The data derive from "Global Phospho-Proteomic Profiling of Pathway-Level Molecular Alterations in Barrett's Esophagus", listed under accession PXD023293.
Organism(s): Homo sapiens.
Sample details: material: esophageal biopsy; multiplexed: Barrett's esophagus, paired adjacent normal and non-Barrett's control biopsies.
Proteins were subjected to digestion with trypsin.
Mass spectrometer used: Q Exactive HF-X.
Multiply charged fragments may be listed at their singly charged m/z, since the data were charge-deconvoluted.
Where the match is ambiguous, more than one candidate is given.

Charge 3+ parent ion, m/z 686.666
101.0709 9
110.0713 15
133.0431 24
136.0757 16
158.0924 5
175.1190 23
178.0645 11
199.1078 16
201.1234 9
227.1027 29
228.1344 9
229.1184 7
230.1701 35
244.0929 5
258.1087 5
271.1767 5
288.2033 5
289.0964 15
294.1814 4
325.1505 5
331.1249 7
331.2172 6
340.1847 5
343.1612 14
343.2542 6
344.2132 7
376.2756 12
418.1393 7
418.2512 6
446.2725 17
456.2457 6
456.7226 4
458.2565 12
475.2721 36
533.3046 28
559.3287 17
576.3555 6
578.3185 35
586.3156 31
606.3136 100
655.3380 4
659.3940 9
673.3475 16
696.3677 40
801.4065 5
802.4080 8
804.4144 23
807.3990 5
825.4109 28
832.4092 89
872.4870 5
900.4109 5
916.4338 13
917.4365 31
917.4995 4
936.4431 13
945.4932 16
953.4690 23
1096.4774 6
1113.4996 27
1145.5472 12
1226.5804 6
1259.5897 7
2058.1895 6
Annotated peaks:
m/z 175.1190: y1 +R
m/z 288.2033: y2 +L
m/z 446.2725: y4 +GT
m/z 533.3046: y5 +S
m/z 696.3677: y6 +Y
m/z 825.4109: y7 +E
m/z 953.4690: y8 +Q
m/z 1113.4996: y9 +C[Carbamidomethyl]
m/z 1226.5804: y10 +I
m/z 331.2172: b1 +[TMT6plex]-T
m/z 418.2512: b2 +S
m/z 475.2721: b3 +G
m/z 606.3136: b4 +M
m/z 832.4092: b6 +PE
m/z 945.4932: b7 +I
m/z 158.0924: y1-NH3
m/z 271.1767: y2-NH3
m/z 807.3990: y7-H2O
m/z 936.4431: y8-NH3
m/z 1096.4774: y9-NH3
m/z 578.3185: a4
m/z 804.4144: a6
m/z 917.4995: a7
m/z 199.1078: int. PE-CO
m/z 227.1027: int. PE
m/z 258.1087: int. QE
m/z 289.0964: int. C[Carbamidomethyl]Q
m/z 340.1847: int. PEI
m/z 418.1393: int. C[Carbamidomethyl]QE
m/z 101.0709: Imm-Q
m/z 133.0431: Imm-C(cam)
m/z 136.0757: Imm-Y
m/z 230.1701: cleaved tag
ID: [TMT6plex]-TSGMPEIC[Carbamidomethyl]QEYSGTLR, confident, 99%
Formula: C83[13C]4H141N22[15N]O30S2
Share of listed intensity explained: 70%
Bond coverage: 13 of 15
Source protein: Desmoglein-1 (DSG1, Q02413)
Organism: Homo sapiens
Measured neutral mass: 2056.976 Da